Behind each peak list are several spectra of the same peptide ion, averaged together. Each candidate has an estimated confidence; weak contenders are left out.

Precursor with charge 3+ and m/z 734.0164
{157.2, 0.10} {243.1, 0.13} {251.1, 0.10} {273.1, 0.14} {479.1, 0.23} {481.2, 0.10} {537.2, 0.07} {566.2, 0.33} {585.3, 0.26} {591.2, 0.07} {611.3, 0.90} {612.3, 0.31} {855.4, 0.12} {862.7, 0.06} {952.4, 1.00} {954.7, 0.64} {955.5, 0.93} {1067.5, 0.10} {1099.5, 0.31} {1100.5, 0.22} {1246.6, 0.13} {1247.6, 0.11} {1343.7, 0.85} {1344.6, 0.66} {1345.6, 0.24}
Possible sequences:
1. YKSPDEHPFFPEDLPEPR, probability 0.90
Chemical formula: C102H142N24O31 | Calculated mass: 2199.0273 Da | Cleavages seen: 9 of 17 | Taxon: Zea mays | Order not shown by the fragments: Y1-K2, S3-P4, E6-H7, E12-D13, L14-R18
Peak identities:
{157.2, 0.10} [y1-H2O] {243.1, 0.13} [?] {251.1, 0.10} [?] {273.1, 0.14} [?] {479.1, 0.23} [?] {481.2, 0.10} [y4-NH3] {537.2, 0.07} [y13^3+] {566.2, 0.33} [?] {585.3, 0.26} [?] {591.2, 0.07} [b5] {611.3, 0.90} [y5] {612.3, 0.31} [y5 isotope] {855.4, 0.12} [y7] {862.7, 0.06} [y14^2+] {952.4, 1.00} [y8] {954.7, 0.64} [y16^2+] {955.5, 0.93} [?] {1067.5, 0.10} [?] {1099.5, 0.31} [y9] {1100.5, 0.22} [y9 isotope] {1246.6, 0.13} [y10] {1247.6, 0.11} [y10 isotope] {1343.7, 0.85} [y11] {1344.6, 0.66} [y11 isotope] {1345.6, 0.24} [?]

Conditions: This one is from Zea mays. MS2 fragmentation method: HCD. Expect fragment mass errors of up to 0.5 m/z.